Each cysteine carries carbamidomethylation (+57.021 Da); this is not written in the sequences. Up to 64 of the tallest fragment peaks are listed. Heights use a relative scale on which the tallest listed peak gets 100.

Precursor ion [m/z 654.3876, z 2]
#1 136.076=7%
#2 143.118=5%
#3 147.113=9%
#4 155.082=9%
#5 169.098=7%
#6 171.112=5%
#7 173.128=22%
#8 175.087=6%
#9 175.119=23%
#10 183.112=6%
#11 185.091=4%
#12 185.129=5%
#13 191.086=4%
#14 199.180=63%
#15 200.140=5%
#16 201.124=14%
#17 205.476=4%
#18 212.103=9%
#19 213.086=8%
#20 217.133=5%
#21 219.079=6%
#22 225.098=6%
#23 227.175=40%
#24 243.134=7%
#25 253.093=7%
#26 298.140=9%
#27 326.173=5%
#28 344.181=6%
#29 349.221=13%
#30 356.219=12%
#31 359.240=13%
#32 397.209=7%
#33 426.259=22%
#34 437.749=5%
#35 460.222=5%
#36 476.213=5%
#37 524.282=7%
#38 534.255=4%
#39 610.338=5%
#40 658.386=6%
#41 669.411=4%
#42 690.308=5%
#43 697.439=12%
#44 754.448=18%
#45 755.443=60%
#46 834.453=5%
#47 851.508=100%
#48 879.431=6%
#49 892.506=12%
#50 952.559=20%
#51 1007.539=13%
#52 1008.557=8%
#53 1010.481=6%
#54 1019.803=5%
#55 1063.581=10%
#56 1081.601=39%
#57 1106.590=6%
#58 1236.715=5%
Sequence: IIETPGPGALLAR
How sure: confident
Formula: C59H102N16O17
Theoretical neutral mass: 1306.7609 Da
Mass error: -0.2 ppm
Intensity explained: 57%
Bond coverage: 7 of 12
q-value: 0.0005
Protein: DUF1857 family protein (Rmet_1392, Q1LNK1)
Protein's organism: Cupriavidus metallidurans
Measured neutral mass: 1306.761 Da
Order not fixed by the main ion series: P7-L10, L11-A12
Fragment assignments: 175.12 y1 | 359.24 y3 | 697.44 y7 | 349.22 y7^2 | 754.45 y8 | 851.51 y9 | 426.26 y9^2 | 952.56 y10 | 1081.60 y11 | 227.18 b2 | 356.22 b3 | 1063.58 y11-18 | 199.18 a2 | 155.08 internal PG | 185.13 internal AL | 212.10 internal GPG | 243.13 internal IE | 326.17 internal IET-18 | 344.18 internal IET

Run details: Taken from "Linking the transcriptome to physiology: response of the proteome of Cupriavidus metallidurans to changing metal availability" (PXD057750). The sample derives from Cupriavidus metallidurans CH34. The sample: medium: Tris-buffered mineral salt medium with sodium gluconate. Peptides were produced with trypsin as the protease. Acquired on Orbitrap Exploris 480 with HCD.